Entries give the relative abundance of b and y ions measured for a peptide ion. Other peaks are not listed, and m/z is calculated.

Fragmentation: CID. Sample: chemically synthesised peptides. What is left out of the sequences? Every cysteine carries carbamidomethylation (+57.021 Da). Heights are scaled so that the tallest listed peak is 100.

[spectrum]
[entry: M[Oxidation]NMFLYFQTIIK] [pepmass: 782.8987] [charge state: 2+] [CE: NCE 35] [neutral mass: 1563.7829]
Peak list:
(260.197,17) y2
(262.086,20) b2
(373.281,22) y3
(375.231,22) y6^2
(393.126,58) b3
(474.329,16) y4
(513.305,21) y8^2
(540.195,69) b4
(602.387,19) y5
(652.360,23) y10^2
(653.279,100) b5
(749.456,75) y6
(816.342,24) b6
(912.519,97) y7
(963.410,21) b7
(1025.603,80) y8
(1091.469,10) b8
(1172.671,91) y9
(1192.517,8) b9
(1303.712,18) y10
(1305.601,31) b10
(1417.755,12) y11
(1418.685,34) b11

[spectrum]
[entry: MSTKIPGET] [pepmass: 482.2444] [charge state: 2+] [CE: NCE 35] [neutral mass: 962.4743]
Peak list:
(219.080,16) b2
(224.615,1) b4^2
(249.108,2) y2
(281.157,1) b5^2
(306.130,1) y3
(320.127,5) b3
(322.684,1) y6^2
(329.683,1) b6^2
(358.194,1) b7^2
(373.208,3) y7^2
(403.182,100) y4
(416.724,3) y8^2
(422.715,53) b8^2
(448.222,19) b4
(516.266,24) y5
(561.307,95) b5
(644.361,31) y6
(658.359,5) b6
(715.381,5) b7
(745.409,53) y7
(832.441,45) y8
(844.423,58) b8

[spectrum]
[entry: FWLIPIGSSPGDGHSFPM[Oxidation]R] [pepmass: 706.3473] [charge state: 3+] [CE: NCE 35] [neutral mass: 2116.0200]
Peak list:
(210.107,1) y3^2
(322.154,1) y2
(327.157,1) y5^2
(334.155,45) b2
(419.207,3) y3
(424.198,2) y7^2
(447.239,100) b3
(510.222,2) y9^2
(558.748,4) y10^2
(560.323,90) b4
(566.276,2) y4
(602.264,7) y11^2
(645.780,8) y12^2
(653.308,3) y5
(657.376,10) b5
(730.833,5) y14^2
(732.867,2) b14^2
(770.460,19) b6
(776.383,3) b15^2
(790.366,1) y6
(827.481,8) b7
(847.388,4) y7
(849.917,5) b16^2
(898.444,3) b17^2
(914.513,3) b8
(962.415,1) y8
(971.961,1) b18^2
(985.483,9) y18^2
(1019.436,1) y9
(1098.598,1) b10
(1116.489,3) y10
(1155.620,1) b11
(1203.521,1) y11
(1290.553,1) y12
(1557.711,1) y15

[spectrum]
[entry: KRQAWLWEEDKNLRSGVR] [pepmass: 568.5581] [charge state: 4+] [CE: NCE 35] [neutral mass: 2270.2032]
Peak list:
(162.105,1) b4^3
(166.108,1) y3^2
(175.119,2) y1
(192.119,1) y5^3
(207.135,1) b3^2
(224.131,1) b5^3
(261.826,1) b6^3
(274.187,1) y2
(285.203,2) b2
(287.675,1) y5^2
(310.526,2) y8^3
(331.209,1) y3
(335.693,4) b5^2
(344.217,2) y6^2
(348.868,2) y9^3
(366.866,1) b8^3
(392.235,17) b6^2
(401.238,5) y7^2
(413.262,2) b3
(418.241,7) y4
(434.897,3) y11^3
(465.286,55) y8^2
(484.299,11) b4
(485.275,10) b7^2
(496.923,30) y12^3
(522.799,18) y9^2
(528.935,5) b12^3
(534.618,15) y13^3
(549.796,11) b8^2
(574.342,2) y5
(587.320,37) y10^2
(596.644,3) y14^3
(614.317,5) b9^2
(618.664,3) b14^3
(620.323,3) y15^3
(651.842,80) y11^2
(663.010,4) y16^3
(666.682,4) b16^3
(670.378,13) b5
(671.831,18) b10^2
(687.426,3) y6
(699.704,7) b17^3
(715.043,15) y17^3
(735.878,6) b11^2
(744.881,100) y12^2
(783.462,17) b6
(792.900,3) b12^2
(801.423,19) y13^2
(801.469,19) y7
(849.442,1) b13^2
(894.463,2) y14^2
(927.492,1) b14^2
(929.564,1) y8
(929.982,1) y15^2
(969.542,2) b7
(999.519,1) b16^2
(1044.591,1) y9
(1098.584,1) b8
(1173.633,1) y10
(1227.627,1) b9
(1342.654,1) b10

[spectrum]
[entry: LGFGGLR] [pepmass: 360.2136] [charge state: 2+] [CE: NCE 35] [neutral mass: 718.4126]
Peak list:
(171.113,38) b2
(175.119,11) y1
(275.161,57) y5^2
(288.203,5) y2
(318.181,20) b3
(345.224,14) y3
(375.203,6) b4
(402.246,52) y4
(432.224,3) b5
(545.308,5) b6
(549.314,100) y5
(606.336,58) y6

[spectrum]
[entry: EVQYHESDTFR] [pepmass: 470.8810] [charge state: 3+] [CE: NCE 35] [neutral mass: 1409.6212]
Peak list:
(161.597,1) y2^2
(175.119,1) y1
(212.121,1) y3^2
(229.118,1) b2
(269.635,1) y4^2
(313.151,1) y5^2
(322.187,2) y2
(329.153,1) b5^2
(357.177,1) b3
(377.672,1) y6^2
(423.235,5) y3
(437.190,2) b7^2
(446.201,15) y7^2
(494.704,1) b8^2
(520.240,1) b4
(527.733,100) y8^2
(538.262,5) y4
(545.228,1) b9^2
(591.762,19) y9^2
(618.762,1) b10^2
(625.294,2) y5
(641.297,1) y10^2
(657.299,1) b5
(754.337,1) y6
(786.342,1) b6
(873.374,1) b7
(891.396,1) y7
(1054.459,1) y8

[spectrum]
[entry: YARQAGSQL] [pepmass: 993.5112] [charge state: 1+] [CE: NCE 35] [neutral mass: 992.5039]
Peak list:
(347.193,1) y3
(391.209,69) b3
(404.214,1) y4
(475.251,8) y5
(519.267,47) b4
(590.305,14) b5
(603.310,21) y6
(647.326,25) b6
(734.358,53) b7
(759.411,53) y7
(830.448,16) y8
(862.417,100) b8

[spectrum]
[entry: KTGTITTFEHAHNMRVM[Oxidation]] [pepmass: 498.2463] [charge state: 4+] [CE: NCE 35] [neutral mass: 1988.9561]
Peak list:
(166.053,3) y1
(211.115,1) y3^2
(230.150,1) b2
(251.155,1) b5^2
(265.122,2) y2
(287.171,2) b3
(292.139,1) y7^3
(301.679,10) b6^2
(333.657,5) y5^2
(337.825,7) y8^3
(352.203,1) b7^2
(380.839,3) y9^3
(388.219,7) b4
(396.540,1) b11^3
(402.186,5) y6^2
(421.223,6) y3
(437.705,9) y7^2
(442.226,6) b12^3
(480.241,19) b13^3
(497.227,1) y12^3
(501.303,3) b5
(506.234,13) y8^2
(534.922,3) y13^3
(552.263,5) y4
(558.788,2) b10^2
(568.605,5) y14^3
(570.755,38) y9^2
(575.955,3) b15^3
(587.612,11) y15^3
(602.351,10) b6
(621.294,16) y16^3
(644.290,100) y10^2
(662.836,14) b12^2
(666.306,13) y5
(694.814,94) y11^2
(703.398,8) b7
(745.337,41) y12^2
(785.378,1) b14^2
(801.879,3) y13^2
(803.365,3) y6
(850.467,1) b8
(852.403,1) y14^2
(874.402,1) y7
(880.914,1) y15^2
(979.509,1) b9
(1011.461,1) y8
(1116.568,1) b10
(1187.605,1) b11

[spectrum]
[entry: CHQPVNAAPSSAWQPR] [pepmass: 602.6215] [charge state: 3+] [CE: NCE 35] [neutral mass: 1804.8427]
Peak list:
(175.119,1) y1
(262.108,1) b4^2
(272.172,15) y2
(293.658,1) y4^2
(298.097,1) b2
(329.177,1) y5^2
(368.663,2) b6^2
(400.230,8) y3
(404.182,15) b7^2
(416.209,2) y7^2
(426.155,17) b3
(439.701,65) b8^2
(464.735,100) y8^2
(488.227,7) b9^2
(500.254,10) y9^2
(523.208,5) b4
(531.743,11) b10^2
(535.773,7) y10^2
(575.259,23) b11^2
(586.310,36) y4
(592.794,9) y11^2
(610.777,11) b12^2
(622.277,5) b5
(642.328,3) y12^2
(657.347,9) y5
(703.817,13) b13^2
(736.320,2) b6
(744.379,6) y6
(754.884,2) y14^2
(767.846,34) b14^2
(807.357,4) b7
(816.373,3) b15^2
(831.411,4) y7
(878.394,44) b8
(928.464,56) y8
(975.447,1) b9
(999.501,2) y9
(1062.479,1) b10
(1070.538,1) y10
(1149.511,1) b11
(1184.581,1) y11
(1220.548,1) b12

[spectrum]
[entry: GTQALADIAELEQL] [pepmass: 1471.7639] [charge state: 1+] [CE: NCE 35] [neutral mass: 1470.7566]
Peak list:
(471.256,1) b5
(502.287,1) y4
(542.293,3) b6
(631.330,1) y5
(657.320,4) b7
(702.367,2) y6
(770.404,27) b8
(815.451,4) y7
(841.441,18) b9
(930.478,4) y8
(970.484,43) b10
(1001.515,3) y9
(1083.568,73) b11
(1114.599,4) y10
(1185.636,2) y11
(1212.611,100) b12
(1313.695,3) y12
(1340.669,79) b13
(1414.742,1) y13

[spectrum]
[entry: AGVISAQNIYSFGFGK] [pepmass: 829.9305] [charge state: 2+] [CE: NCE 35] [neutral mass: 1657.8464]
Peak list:
(341.218,5) b4
(351.203,3) y3
(408.224,14) y4
(428.250,8) b5
(499.287,7) b6
(555.293,14) y5
(580.790,1) y10^2
(616.309,1) y11^2
(627.346,9) b7
(642.325,39) y6
(659.825,4) y12^2
(716.367,100) y13^2
(741.389,7) b8
(765.901,12) y14^2
(794.412,3) y15^2
(805.388,58) y7
(854.473,21) b9
(918.472,15) y8
(1017.536,15) b10
(1032.515,43) y9
(1104.568,6) b11
(1160.573,47) y10
(1231.611,71) y11
(1251.637,10) b12
(1308.658,4) b13
(1318.643,81) y12
(1431.727,5) y13
(1455.727,11) b14
(1512.748,2) b15
(1530.795,1) y14
(1587.817,1) y15

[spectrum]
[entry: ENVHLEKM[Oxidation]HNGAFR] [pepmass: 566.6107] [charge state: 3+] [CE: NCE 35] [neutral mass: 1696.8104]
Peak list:
(175.119,11) y1
(197.116,2) y3^2
(244.093,14) b2
(297.156,9) b5^2
(322.187,4) y2
(343.161,5) b3
(351.178,20) y6^2
(393.224,7) y3
(424.695,55) y7^2
(425.725,33) b7^2
(450.246,43) y4
(480.220,25) b4
(488.743,35) y8^2
(553.264,52) y9^2
(564.289,5) y5
(593.304,11) b5
(609.806,74) y10^2
(624.793,18) b10^2
(653.304,3) b11^2
(678.336,100) y11^2
(688.822,7) b12^2
(701.348,26) y6
(722.347,14) b6
(762.357,39) b13^2
(848.383,12) y7
(850.442,12) b7
(976.478,2) y8
(997.477,2) b8
(1105.521,1) y9
(1134.536,1) b9

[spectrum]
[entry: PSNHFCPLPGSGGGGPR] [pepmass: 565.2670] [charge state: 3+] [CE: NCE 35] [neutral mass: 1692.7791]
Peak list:
(175.119,1) y1
(185.092,1) b2
(222.122,1) y5^2
(272.172,1) y2
(292.135,1) b5^2
(294.148,1) y7^2
(299.135,1) b3
(322.659,1) y8^2
(329.193,1) y3
(371.186,42) y9^2
(372.150,5) b6^2
(386.215,1) y4
(420.677,10) b7^2
(427.728,1) y10^2
(436.194,1) b4
(443.236,4) y5
(476.254,5) y11^2
(477.219,100) b8^2
(500.258,6) y6
(525.745,4) b9^2
(554.256,6) b10^2
(556.269,17) y12^2
(583.262,2) b5
(587.290,4) y7
(597.772,5) b11^2
(626.282,3) b12^2
(644.311,7) y8
(654.793,2) b13^2
(683.304,1) b14^2
(698.333,1) y14^2
(711.815,1) b15^2
(741.364,77) y9
(743.293,10) b6
(755.354,1) y15^2
(798.870,1) y16^2
(840.346,1) b7
(854.448,1) y10
(951.501,1) y11
(953.430,17) b8
(1107.504,1) b10

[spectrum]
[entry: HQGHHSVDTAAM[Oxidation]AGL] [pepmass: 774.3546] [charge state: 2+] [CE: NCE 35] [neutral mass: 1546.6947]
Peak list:
(260.160,1) y3
(266.125,4) b2
(323.146,1) b3
(392.186,1) b7^2
(407.196,8) y4
(460.205,7) b4
(478.233,11) y5
(500.223,2) b9^2
(535.742,6) b10^2
(549.270,5) y6
(571.260,29) b11^2
(597.264,12) b5
(644.778,100) b12^2
(650.318,15) y7
(680.297,87) b13^2
(684.296,8) b6
(705.825,8) y14^2
(708.807,90) b14^2
(765.345,78) y8
(783.365,7) b7
(864.413,2) y9
(898.391,34) b8
(951.445,5) y10
(999.439,8) b9
(1070.476,20) b10
(1088.504,10) y11
(1141.513,26) b11
(1225.563,1) y12
(1282.584,12) y13
(1288.549,1) b12
(1410.643,1) y14